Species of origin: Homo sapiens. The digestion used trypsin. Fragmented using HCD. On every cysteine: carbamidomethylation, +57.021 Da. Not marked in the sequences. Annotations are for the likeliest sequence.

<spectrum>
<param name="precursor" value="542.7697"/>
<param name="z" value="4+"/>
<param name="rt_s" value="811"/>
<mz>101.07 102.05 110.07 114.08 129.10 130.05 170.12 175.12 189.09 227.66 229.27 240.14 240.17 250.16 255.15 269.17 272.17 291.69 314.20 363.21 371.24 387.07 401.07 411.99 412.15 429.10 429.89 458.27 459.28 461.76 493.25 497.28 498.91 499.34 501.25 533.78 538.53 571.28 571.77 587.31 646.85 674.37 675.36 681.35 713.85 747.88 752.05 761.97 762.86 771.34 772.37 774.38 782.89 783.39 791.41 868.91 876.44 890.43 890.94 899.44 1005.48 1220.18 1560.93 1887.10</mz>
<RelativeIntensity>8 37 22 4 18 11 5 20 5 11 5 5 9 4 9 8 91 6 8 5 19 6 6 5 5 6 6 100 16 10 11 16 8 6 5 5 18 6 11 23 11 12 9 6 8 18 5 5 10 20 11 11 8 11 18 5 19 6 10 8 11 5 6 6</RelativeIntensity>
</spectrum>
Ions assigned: 175.12 (y1 +R) | 272.17 (y2 +P) | 371.24 (y3 +V) | 458.27 (y4 +S) | 587.31 (y5 +E) | 771.34 (y14^2+) | 129.10 (b2^2+ +KK) | 250.16 (b4^2+ +EI) | 314.20 (b5^2+ +Q) | 498.91 (b13^3+) | 255.15 (y2-17) | 240.17 (b2-17) | 681.35 (b12-18^2+) | 101.07 (imm Q) | 102.05 (imm E) | 110.07 (imm H)
Candidate sequences:
#1 KKEIQN(deam)GNLHESDSESVPR - 0.80
#2 KKEIQNGN(deam)LHESDSESVPR - 0.15
Protein: Kinectin (KTN1, Q86UP2)
Protein positions: 64-82
Taxon: Homo sapiens
Precursor neutral mass: 2167.050 Da